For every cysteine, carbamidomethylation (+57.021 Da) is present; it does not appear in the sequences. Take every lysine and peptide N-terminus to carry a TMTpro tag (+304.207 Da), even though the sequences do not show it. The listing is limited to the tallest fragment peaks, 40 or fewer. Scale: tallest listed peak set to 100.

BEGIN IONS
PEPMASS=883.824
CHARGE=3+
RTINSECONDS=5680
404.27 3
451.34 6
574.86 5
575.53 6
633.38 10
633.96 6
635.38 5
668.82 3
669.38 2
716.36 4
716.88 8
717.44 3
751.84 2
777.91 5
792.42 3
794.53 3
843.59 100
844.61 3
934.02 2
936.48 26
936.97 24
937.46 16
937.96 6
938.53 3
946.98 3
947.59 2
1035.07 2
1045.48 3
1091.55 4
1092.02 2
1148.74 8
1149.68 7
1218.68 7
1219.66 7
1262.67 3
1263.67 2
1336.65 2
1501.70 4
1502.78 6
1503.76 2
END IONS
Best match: VPFLEVNDPGEPSGLETLK (confidence 0.90)
Chemical formula: C108[13C]14H195N23[15N]4O37; Source protein: Sulfotransferase 1A3 (SULT1A3, P0DMM9); Organism: Homo sapiens; Stretches of unproven order: P2-D8, P9-E11, P12-S13, G14-L15, E16-L18
Peak assignments: 451.34 (y1) | 794.53 (y4) | 1148.74 (y8) | 574.86 (y8++) | 716.88 (y11++) | 404.27 (b1) | 1218.68 (b8) | 1501.70 (b11) | 843.59 (b13++) | 947.59 (y6-NH3) | 936.97 (y15-NH3++) | 1149.68 (y8 isotope) | 1219.66 (b8 isotope)

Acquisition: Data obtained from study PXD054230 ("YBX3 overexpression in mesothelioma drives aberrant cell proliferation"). Sample source (organism): Homo sapiens. The sample: material: cultured cells; mixed conditions: mesothelioma patient-derived cell lines 7T, 8T, 13T and healthy primary control cells. Proteolysis was carried out with trypsin. The spectra come from Orbitrap Fusion Lumos, and fragmentation was by CID. Low-resolution MS/MS; allow 0.5 m/z on fragment masses.